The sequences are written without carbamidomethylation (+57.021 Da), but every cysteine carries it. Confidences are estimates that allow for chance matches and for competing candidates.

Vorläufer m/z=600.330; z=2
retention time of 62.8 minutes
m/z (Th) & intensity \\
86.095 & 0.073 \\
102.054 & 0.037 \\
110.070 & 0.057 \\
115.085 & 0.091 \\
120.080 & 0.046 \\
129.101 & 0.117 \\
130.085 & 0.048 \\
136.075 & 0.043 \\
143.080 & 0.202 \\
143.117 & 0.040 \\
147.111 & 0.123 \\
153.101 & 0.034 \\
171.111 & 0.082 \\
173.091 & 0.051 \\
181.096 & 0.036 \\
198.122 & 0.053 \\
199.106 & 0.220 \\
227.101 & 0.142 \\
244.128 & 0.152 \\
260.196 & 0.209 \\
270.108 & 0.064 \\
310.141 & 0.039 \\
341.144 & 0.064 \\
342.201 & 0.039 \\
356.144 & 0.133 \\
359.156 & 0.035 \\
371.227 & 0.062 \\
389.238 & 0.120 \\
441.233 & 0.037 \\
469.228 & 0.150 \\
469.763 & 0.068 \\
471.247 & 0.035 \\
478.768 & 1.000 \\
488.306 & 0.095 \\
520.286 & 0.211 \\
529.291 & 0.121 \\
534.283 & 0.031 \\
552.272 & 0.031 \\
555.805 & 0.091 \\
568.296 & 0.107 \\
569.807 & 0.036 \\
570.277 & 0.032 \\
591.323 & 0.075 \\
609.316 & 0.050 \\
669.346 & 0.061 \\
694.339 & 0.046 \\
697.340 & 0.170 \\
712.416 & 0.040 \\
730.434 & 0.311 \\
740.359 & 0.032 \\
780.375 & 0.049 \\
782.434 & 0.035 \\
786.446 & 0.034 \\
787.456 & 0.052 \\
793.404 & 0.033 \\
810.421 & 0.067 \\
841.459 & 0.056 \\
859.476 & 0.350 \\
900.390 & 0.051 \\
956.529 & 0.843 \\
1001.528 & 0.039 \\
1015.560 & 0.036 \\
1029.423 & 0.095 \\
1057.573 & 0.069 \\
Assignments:
478.77	y8++
956.53	y8
859.48	y7
730.43	y6
199.11	int TP
520.29	y9-H2O++
260.20	y2
143.08	b2
697.34	int PEELVE
244.13	b3
469.23	int PEEL
227.10	int PE
356.14	int PEE
147.11	y1
529.29	y9++
389.24	y3
129.10	y1-H2O
568.30	int PEELV
488.31	y4
555.81	y10-H2O++
115.09	a2
171.11	int TP-CO
591.32	parent-H2O++
86.10	imm L/I
1057.57	y9
469.76	y8-H2O++
371.23	y3-H2O
841.46	y7-H2O
173.09	int AT
130.09	y1-NH3
694.34	b7-H2O
712.42	y6-H2O
342.20	int ELV
102.05	imm E
181.10	int TP-H2O
793.40	b8-H2O
Putative peptide: AATPEELVELK
Confidence: confident
Matched intensity: 82% | Cleavages seen: 8 of 10 | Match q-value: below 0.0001 | Species: Toxoplasma gondii | Neutral mass: 1198.645 Da | Residues whose order the peaks leave open: E6-L7

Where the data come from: Species: Toxoplasma gondii ME49. The sample: strain: ME49; extract: in-gel tryptic digest. The proteins were cleaved with trypsin. What were the spectra measured on? Orbitrap Eclipse.